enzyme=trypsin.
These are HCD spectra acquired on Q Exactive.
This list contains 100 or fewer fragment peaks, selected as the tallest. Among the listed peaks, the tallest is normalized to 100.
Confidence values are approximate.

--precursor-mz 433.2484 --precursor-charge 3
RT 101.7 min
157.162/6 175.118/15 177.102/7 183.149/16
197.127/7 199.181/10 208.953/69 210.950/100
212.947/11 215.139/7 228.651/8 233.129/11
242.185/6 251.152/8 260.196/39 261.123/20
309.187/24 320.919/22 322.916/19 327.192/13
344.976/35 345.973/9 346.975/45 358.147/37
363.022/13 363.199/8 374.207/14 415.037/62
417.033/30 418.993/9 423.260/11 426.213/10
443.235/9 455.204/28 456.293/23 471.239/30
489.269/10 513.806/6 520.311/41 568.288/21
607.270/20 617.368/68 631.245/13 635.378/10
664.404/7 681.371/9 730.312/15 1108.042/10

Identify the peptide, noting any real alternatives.
YGHIPIPPYLK (99%)

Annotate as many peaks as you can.
| m/z | ion |
|---|---|
| 242.185 | y_2-H2O |
| 260.196 | y_2 |
| 309.187 | y_5^2 |
| 358.147 | b_3 |
| 374.207 | int. PYL |
| 423.260 | y_3 |
| 471.239 | b_4 |
| 520.311 | y_4 |
| 568.288 | b_5 |
| 617.368 | y_5 |
| 681.371 | b_6 |